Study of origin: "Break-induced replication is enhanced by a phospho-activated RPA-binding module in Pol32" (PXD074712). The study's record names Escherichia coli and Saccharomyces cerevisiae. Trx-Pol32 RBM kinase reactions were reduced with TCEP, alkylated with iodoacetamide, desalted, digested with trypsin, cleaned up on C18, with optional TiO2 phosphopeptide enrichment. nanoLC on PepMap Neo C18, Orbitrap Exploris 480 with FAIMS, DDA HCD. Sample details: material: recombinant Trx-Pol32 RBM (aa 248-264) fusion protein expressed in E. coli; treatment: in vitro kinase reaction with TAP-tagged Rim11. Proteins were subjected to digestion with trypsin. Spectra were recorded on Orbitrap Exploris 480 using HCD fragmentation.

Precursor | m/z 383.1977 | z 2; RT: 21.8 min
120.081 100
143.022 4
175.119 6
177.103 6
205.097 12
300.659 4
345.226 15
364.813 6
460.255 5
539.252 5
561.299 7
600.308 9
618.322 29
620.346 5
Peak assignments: 175.119 [y1], 345.226 [y3], 460.255 [y4], 561.299 [y5], 618.322 [y6], 205.097 [b2], 600.308 [y6-H2O], 300.659 [y6-H2O²⁺], 177.103 [a2], 120.081 [immonium F]
Putative IDs: {"FGTDGIR": "99%"}
Mass error: -1.1 ppm; Matched intensity: 91%; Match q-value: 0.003; Measured neutral mass: 764.381 Da